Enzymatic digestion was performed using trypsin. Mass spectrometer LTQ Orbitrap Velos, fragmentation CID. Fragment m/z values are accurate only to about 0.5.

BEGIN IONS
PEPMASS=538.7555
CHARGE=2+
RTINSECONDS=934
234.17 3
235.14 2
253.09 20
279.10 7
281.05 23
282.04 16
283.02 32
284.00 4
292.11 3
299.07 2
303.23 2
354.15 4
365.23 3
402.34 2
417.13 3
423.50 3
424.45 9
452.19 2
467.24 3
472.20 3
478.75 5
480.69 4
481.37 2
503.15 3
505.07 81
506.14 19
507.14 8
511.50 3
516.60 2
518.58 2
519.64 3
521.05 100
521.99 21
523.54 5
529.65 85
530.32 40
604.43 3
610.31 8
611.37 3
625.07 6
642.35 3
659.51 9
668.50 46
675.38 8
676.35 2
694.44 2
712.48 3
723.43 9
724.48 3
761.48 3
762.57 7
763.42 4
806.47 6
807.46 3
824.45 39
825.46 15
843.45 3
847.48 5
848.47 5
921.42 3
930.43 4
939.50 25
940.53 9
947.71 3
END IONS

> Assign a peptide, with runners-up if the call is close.
HDTLSASMSK
Reliability: near certain
Other contenders: none found

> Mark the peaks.
m/z 234.17: y2
m/z 253.09: b2
m/z 354.15: b3
m/z 365.23: y3
m/z 452.19: y4
m/z 467.24: b4
m/z 529.65: prec-H2O 2+
m/z 610.31: y6
m/z 611.37: y6 iso1
m/z 712.48: b7
m/z 723.43: y7
m/z 724.48: y7 iso1
m/z 806.47: y8-H2O
m/z 824.45: y8
m/z 825.46: y8 iso1
m/z 843.45: b8
m/z 921.42: y9-H2O
m/z 930.43: b9
m/z 939.50: y9
m/z 940.53: y9 iso1

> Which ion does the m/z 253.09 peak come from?
Ion: b2. m/z: 253.09. Corresponds to the first 2 residues (HD), charge 1+.

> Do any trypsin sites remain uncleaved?
None present.